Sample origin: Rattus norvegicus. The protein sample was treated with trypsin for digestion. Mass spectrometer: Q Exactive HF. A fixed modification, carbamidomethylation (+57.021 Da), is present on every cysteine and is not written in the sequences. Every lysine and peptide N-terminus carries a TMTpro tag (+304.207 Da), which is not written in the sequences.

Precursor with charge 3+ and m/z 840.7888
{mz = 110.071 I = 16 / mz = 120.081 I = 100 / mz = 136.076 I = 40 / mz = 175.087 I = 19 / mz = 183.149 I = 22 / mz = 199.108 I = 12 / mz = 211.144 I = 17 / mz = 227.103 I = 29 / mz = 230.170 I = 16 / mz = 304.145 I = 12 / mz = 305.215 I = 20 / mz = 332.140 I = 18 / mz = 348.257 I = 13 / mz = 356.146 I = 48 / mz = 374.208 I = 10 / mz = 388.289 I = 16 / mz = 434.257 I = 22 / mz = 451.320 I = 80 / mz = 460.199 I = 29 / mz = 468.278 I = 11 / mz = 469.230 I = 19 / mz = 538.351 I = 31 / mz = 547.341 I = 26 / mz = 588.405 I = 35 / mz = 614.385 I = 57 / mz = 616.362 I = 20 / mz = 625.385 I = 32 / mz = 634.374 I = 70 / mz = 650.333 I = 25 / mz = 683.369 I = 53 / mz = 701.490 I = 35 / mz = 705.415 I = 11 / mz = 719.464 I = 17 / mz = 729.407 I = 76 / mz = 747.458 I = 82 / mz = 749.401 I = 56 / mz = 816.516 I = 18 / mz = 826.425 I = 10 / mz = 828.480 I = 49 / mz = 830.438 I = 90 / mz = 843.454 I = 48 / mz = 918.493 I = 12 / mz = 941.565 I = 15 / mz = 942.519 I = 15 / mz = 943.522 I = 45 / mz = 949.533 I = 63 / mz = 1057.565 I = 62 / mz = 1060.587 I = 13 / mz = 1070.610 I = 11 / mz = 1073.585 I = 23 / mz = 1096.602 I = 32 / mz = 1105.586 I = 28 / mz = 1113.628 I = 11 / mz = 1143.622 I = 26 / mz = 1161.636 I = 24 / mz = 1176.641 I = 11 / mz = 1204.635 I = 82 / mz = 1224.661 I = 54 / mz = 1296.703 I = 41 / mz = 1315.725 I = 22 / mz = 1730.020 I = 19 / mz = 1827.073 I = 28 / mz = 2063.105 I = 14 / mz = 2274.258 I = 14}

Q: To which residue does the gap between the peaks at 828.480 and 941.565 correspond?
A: The difference is 113.085, which corresponds to leucine or isoleucine (L/I), residue mass 113.084.

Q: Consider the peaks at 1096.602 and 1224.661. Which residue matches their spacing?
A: The match is glutamine (Q): gap 128.059, residue mass 128.059.

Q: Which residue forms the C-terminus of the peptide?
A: Lysine, i.e. K.

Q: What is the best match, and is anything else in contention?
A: EISLW[+15.9949]FQPEELVDYK (prob. 90%)

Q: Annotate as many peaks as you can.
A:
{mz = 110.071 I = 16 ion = ? / mz = 120.081 I = 100 ion = imm F / mz = 136.076 I = 40 ion = imm Y / mz = 175.087 I = 19 ion = ? / mz = 183.149 I = 22 ion = ? / mz = 199.108 I = 12 ion = internal PE-28 / mz = 211.144 I = 17 ion = ? / mz = 227.103 I = 29 ion = internal PE / mz = 230.170 I = 16 ion = ? / mz = 304.145 I = 12 ion = ? / mz = 305.215 I = 20 ion = cleaved tag / mz = 332.140 I = 18 ion = ? / mz = 348.257 I = 13 ion = ? / mz = 356.146 I = 48 ion = internal PEE / mz = 374.208 I = 10 ion = ? / mz = 388.289 I = 16 ion = ? / mz = 434.257 I = 22 ion = b1 / mz = 451.320 I = 80 ion = y1 / mz = 460.199 I = 29 ion = ? / mz = 468.278 I = 11 ion = ? / mz = 469.230 I = 19 ion = internal PEEL / mz = 538.351 I = 31 ion = ? / mz = 547.341 I = 26 ion = b2 / mz = 588.405 I = 35 ion = ? / mz = 614.385 I = 57 ion = y2 / mz = 616.362 I = 20 ion = b3-18 / mz = 625.385 I = 32 ion = ? / mz = 634.374 I = 70 ion = b3 / mz = 650.333 I = 25 ion = ? / mz = 683.369 I = 53 ion = ? / mz = 701.490 I = 35 ion = ? / mz = 705.415 I = 11 ion = ? / mz = 719.464 I = 17 ion = a4 / mz = 729.407 I = 76 ion = y3 / mz = 747.458 I = 82 ion = b4 / mz = 749.401 I = 56 ion = ? / mz = 816.516 I = 18 ion = ? / mz = 826.425 I = 10 ion = ? / mz = 828.480 I = 49 ion = y4 / mz = 830.438 I = 90 ion = ? / mz = 843.454 I = 48 ion = ? / mz = 918.493 I = 12 ion = ? / mz = 941.565 I = 15 ion = y5 / mz = 942.519 I = 15 ion = ? / mz = 943.522 I = 45 ion = ? / mz = 949.533 I = 63 ion = b5 / mz = 1057.565 I = 62 ion = ? / mz = 1060.587 I = 13 ion = ? / mz = 1070.610 I = 11 ion = y6 / mz = 1073.585 I = 23 ion = ? / mz = 1096.602 I = 32 ion = b6 / mz = 1105.586 I = 28 ion = ? / mz = 1113.628 I = 11 ion = ? / mz = 1143.622 I = 26 ion = ? / mz = 1161.636 I = 24 ion = ? / mz = 1176.641 I = 11 ion = ? / mz = 1204.635 I = 82 ion = ? / mz = 1224.661 I = 54 ion = b7 / mz = 1296.703 I = 41 ion = y8 / mz = 1315.725 I = 22 ion = ? / mz = 1730.020 I = 19 ion = ? / mz = 1827.073 I = 28 ion = ? / mz = 2063.105 I = 14 ion = ? / mz = 2274.258 I = 14 ion = ?}

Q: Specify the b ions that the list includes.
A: b1, b2, b3, b4, b5, b6 and b7.

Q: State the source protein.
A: Nucleoside diphosphate kinase A (Nme1, Q05982), residues 129 to 143.

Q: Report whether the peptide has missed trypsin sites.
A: There are none.

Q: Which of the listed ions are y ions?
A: y1, y2, y3, y4, y5, y6 and y8.